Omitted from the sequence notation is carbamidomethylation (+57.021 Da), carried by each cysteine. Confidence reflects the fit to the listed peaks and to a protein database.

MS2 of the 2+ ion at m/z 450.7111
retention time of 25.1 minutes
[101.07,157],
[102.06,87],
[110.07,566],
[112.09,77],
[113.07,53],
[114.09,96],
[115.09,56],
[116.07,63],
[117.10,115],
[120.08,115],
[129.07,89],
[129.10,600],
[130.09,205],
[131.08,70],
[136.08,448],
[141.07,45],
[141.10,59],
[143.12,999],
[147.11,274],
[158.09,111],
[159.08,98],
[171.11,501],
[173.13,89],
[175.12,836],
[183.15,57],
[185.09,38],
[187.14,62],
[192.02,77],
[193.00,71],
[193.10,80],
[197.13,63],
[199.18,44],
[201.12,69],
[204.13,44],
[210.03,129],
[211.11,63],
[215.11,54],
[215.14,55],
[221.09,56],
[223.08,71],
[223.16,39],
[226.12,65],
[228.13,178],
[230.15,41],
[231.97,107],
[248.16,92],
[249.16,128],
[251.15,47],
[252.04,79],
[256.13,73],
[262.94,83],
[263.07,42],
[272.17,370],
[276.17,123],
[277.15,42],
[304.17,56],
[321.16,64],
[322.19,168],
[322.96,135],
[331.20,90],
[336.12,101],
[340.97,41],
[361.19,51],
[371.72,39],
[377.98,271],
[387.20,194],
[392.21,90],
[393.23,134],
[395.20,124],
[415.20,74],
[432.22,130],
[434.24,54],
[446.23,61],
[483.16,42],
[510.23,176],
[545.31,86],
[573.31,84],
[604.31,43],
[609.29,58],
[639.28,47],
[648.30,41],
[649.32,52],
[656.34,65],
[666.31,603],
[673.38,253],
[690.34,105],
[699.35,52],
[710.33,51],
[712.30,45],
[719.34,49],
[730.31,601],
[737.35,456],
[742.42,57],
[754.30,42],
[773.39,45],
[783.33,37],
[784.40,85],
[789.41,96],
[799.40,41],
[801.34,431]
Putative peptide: VAGYDM(ox)TK, probability 99%
Modified residues: oxidation on M6
Calculated monoisotopic mass: 899.4059 Da
Error: +2.0 ppm
Explained intensity: 44%
Cleavages seen: 7 of 7
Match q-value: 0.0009
Order not fixed by the main ion series: none
Annotated peaks: {"y1-H2O": 129.10, "y1-NH3": 130.09, "imm(Y)": 136.08, "a2": 143.12, "y1": 147.11, "b2": 171.11, "b3": 228.13, "y2-H2O": 230.15, "y2": 248.16, "y3-CH4SO": 331.20, "int GYD": 336.12, "y3": 395.20, "y4-CH4SO": 446.23, "y4": 510.23, "y5-CH4SO": 609.29, "y6-CH4SO": 666.31, "y6-H2O": 712.30, "y6": 730.31, "y7-CH4SO": 737.35, "b7": 754.30, "y7-H2O": 783.33, "y7": 801.34}

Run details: Material from Bombyx mori was analysed. Proteolytic enzyme: trypsin. How were the spectra acquired? On Orbitrap Exploris 480, using HCD.